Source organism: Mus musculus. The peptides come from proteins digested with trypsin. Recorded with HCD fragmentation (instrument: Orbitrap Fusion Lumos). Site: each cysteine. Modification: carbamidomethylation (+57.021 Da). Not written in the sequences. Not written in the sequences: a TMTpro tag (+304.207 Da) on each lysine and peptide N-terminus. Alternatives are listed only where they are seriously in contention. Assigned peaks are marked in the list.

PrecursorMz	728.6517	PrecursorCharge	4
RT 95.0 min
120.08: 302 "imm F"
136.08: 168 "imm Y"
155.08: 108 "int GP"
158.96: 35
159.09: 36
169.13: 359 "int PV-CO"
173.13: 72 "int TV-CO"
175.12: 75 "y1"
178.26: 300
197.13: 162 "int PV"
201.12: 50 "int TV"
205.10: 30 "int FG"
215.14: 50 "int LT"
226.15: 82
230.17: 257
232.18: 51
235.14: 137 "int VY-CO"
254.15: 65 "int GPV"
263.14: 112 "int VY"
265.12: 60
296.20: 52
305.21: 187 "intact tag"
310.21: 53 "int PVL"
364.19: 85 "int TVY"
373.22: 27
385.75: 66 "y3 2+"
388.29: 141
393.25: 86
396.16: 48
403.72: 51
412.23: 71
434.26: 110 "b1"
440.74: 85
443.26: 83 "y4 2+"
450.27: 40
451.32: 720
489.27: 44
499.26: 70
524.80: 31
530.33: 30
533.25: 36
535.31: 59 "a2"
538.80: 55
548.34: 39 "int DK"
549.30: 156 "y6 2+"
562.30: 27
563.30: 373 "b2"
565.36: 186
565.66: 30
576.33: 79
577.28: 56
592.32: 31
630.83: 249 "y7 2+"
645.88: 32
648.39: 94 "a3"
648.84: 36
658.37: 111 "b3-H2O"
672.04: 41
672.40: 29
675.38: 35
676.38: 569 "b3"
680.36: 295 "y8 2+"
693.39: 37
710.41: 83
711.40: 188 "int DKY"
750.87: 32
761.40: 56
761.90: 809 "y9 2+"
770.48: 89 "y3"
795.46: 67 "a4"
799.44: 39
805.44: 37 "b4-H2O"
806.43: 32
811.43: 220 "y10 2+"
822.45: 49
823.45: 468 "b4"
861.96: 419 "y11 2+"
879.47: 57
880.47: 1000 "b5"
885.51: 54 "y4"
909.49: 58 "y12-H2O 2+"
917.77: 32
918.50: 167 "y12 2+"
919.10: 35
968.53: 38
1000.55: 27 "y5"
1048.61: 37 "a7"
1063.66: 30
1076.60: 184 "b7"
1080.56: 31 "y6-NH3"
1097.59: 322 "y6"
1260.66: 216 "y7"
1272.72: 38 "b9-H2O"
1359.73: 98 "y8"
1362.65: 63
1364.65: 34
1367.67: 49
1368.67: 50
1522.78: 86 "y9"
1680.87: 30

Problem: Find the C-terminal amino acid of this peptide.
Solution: Arginine, R.

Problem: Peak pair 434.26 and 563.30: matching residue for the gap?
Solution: The step is 129.04; glutamate (E) has residue mass 129.04 and matches it.

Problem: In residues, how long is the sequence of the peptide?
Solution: A total of 19 residues.

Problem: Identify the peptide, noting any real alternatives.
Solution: EEIFGPVLTVYVYPDDKYR [99%]

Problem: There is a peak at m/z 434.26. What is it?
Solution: Ion b1 is the peak at m/z 434.26: the first residue (E), charge 1+.

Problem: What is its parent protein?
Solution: Delta-1-pyrroline-5-carboxylate dehydrogenase, mitochondrial (Aldh4a1, Q8CHT0), residues 445 to 463.